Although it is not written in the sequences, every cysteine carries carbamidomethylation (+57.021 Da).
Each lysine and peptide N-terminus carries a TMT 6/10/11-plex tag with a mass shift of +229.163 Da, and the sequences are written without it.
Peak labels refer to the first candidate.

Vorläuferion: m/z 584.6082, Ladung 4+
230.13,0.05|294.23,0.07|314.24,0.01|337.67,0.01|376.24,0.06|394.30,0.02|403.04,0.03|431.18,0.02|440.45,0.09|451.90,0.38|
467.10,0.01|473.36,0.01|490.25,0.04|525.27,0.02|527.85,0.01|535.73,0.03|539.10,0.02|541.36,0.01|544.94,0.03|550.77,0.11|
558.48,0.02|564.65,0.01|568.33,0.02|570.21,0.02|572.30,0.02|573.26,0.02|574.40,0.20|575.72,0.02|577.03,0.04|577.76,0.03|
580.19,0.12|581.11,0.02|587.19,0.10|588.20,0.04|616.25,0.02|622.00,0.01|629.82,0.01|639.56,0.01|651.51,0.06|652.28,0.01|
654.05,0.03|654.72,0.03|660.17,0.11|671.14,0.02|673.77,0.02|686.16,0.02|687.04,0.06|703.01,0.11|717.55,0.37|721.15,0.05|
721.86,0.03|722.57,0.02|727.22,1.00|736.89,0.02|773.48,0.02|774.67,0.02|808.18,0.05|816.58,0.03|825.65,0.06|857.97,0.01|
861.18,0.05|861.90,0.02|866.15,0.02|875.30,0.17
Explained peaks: 376.24 y1, 490.25 y2, 294.23 y3(2+), 717.55 y10(2+), 451.90 b4(2+), 660.17 b7(2+), 440.45 b7(3+), 825.65 b10(2+), 550.77 b10(3+), 875.30 b11(2+), 587.19 y3 or y8(2+), 580.19 prec-H2O(4+)
Best candidate: SKLDFLRPFSVPNK - 99%
Mods: only the fixed ones
Theoretical neutral mass: 2334.4032 Da
Mass error: +0.2 ppm
Share of listed intensity explained: 40%
Bond coverage: 6 of 13
Protein match: Proteasome subunit beta type-7 (Psmb7, P70195)
Protein positions: 224-237
Protein's organism: Mus musculus
Observed mass: 2334.404 Da
Residues whose order the peaks leave open: S1-D4, F5-R7, P8-S10

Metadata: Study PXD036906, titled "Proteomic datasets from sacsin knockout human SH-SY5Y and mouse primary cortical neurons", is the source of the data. Organism(s): Mus musculus. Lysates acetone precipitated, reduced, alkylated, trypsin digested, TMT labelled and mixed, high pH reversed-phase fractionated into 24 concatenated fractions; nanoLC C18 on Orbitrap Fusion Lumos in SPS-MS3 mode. Digestion protease: trypsin. Fragmentation = CID. Fragment tolerance: 0.5 m/z.